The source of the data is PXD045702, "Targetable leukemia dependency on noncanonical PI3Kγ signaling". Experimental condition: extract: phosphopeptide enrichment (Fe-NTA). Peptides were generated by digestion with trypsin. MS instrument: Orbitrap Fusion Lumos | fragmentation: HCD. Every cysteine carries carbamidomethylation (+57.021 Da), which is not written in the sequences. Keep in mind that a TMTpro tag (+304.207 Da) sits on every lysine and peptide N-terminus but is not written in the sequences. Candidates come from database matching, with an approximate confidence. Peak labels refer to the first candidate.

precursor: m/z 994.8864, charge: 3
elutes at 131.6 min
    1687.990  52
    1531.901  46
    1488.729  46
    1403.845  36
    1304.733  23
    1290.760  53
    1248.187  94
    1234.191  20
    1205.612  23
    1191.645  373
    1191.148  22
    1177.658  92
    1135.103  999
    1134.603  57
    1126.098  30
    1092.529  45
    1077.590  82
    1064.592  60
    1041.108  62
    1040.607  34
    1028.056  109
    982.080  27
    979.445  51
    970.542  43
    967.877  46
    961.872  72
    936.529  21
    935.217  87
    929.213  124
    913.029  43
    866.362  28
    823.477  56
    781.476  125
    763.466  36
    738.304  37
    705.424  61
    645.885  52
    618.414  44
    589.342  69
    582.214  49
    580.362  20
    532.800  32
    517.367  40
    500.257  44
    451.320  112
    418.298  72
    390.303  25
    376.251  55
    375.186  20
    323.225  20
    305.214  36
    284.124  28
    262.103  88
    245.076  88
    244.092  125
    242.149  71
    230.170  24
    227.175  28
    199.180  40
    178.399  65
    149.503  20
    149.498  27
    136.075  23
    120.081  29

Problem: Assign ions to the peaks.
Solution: 136.075 = imm Y, 199.180 = internal LL-CO, 227.175 = internal LL, 242.149 = internal LQ, 244.092 = y2-H2O, 245.076 = y2-NH3, 262.103 = y2, 284.124 = internal PGE, 305.214 = intact tag, 375.186 = y3, 390.303 = a1, 418.298 = b1, 517.367 = b2, 618.414 = b3, 763.466 = b4-H2O, 781.476 = b4, 913.029 = b14++, 970.542 = b15++, 1028.056 = b16++, 1064.592 = b7, 1077.590 = b17++, 1126.098 = b18-H2O++, 1135.103 = b18++, 1191.645 = b19++, 1248.187 = b20++, 1290.760 = b9, 1304.733 = b21++, 1403.845 = b10, 1531.901 = b11, 1687.990 = b13

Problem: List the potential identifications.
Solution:
1. IVTYPGELLLQGVHDDVDIILLQD [almost certain]

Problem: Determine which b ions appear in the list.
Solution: b1, b2, b3, b4, b7, b9, b10, b11, b13, b14, b15, b16, b17, b18, b19, b20 and b21.

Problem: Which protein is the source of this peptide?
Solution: Costars family protein ABRACL (ABRACL, Q9P1F3), residues 58 to 81.

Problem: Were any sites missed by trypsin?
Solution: Missed cleavages: none.